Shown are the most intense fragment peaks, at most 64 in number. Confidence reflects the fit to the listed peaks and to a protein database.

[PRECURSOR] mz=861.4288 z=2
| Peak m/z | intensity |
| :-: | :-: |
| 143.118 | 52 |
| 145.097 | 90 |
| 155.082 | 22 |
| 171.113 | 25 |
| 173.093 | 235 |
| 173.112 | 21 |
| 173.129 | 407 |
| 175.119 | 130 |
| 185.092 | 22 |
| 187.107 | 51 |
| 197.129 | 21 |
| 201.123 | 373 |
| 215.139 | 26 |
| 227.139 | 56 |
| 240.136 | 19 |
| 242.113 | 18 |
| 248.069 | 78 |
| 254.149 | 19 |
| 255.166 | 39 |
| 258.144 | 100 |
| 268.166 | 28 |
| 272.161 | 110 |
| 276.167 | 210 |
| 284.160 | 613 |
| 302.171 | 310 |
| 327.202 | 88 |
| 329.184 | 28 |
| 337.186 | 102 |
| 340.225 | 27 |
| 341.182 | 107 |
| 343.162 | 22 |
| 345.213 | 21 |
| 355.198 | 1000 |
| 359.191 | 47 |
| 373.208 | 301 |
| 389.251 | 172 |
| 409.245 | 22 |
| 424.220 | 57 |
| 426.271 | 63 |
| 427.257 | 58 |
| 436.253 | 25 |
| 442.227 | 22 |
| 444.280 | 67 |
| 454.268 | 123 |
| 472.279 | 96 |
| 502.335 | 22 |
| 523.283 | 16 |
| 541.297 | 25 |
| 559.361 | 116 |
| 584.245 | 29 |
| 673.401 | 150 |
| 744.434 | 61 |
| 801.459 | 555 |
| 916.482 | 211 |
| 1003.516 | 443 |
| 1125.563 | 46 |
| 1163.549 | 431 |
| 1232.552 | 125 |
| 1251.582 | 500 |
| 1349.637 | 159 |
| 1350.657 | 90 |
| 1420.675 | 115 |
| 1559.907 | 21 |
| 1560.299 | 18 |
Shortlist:
#1 SLTAVSC[Carbamidomethyl]SDGANGLITR (99%)
Formula: C69H120N22O27S; Bond coverage: 15 of 16; Precursor neutral mass: 1720.843 Da; Stretches of unproven order: S1-L2
Peak annotations:
175.12 → y1
276.17 → y2
389.25 → y3
502.34 → y4
559.36 → y5
673.40 → y6
744.43 → y7
801.46 → y8
916.48 → y9
1003.52 → y10
1163.55 → y11
1349.64 → y13
1420.68 → y14
201.12 → b2
302.17 → b3
373.21 → b4
472.28 → b5
284.16 → b3-H2O
355.20 → b4-H2O
454.27 → b5-H2O
541.30 → b6-H2O
173.13 → a2
345.21 → a4
444.28 → a5
143.12 → int. AV-CO
145.10 → int. TA-CO
155.08 → int. TA-H2O
171.11 → int. AV
173.09 → int. TA
187.11 → int. VS
197.13 → int. LT-H2O
215.14 → int. LT
240.14 → int. AVS-H2O
248.07 → int. SC[Carbamidomethyl]
254.15 → int. TAV-H2O
258.14 → int. AVS
272.16 → int. TAV
359.19 → int. TAVS

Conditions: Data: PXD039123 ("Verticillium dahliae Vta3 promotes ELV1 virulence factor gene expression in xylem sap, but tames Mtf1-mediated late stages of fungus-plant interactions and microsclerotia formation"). In terms of species, the sample is from Verticillium dahliae JR2. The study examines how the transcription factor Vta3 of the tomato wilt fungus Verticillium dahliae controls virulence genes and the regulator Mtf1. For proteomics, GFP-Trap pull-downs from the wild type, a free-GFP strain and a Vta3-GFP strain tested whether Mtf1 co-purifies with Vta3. Recorded for this sample: strain: JR2; material: mycelium; medium: potato dextrose medium; time: 5 days growth; extract: GFP-Trap pull-down eluate. Proteins were subjected to digestion with trypsin. Acquisition was done on Q Exactive HF. Fragments with a clear isotope pattern were recalculated as singly charged ions.